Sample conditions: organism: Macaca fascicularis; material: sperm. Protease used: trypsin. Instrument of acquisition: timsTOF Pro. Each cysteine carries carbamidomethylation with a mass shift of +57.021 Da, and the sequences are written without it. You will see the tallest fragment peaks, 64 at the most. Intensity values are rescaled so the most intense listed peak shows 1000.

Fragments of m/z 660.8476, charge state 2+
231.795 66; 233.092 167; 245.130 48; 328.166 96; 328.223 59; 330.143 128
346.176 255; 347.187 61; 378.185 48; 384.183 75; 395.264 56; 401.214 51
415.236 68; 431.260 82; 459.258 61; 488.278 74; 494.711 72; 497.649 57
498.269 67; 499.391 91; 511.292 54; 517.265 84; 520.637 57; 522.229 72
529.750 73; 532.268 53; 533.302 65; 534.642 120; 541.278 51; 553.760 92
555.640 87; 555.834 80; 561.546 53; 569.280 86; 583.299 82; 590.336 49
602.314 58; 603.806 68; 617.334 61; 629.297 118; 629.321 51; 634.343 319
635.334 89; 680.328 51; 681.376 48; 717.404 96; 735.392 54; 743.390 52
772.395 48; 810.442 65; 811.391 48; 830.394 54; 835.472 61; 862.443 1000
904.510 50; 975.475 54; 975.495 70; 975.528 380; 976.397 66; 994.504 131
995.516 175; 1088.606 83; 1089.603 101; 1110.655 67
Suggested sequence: TMLLPMTWLSK - likely, 75%
Assignments: y4 at 533.302, y5 at 634.343, y7 at 862.443, y8 at 975.528, y9 at 1088.606, b2 at 233.092, b3 at 346.176, b4 at 459.258, b3-H2O at 328.166, int(PMT) at 330.143, int(TWL) at 401.214, y9 isotope at 1089.603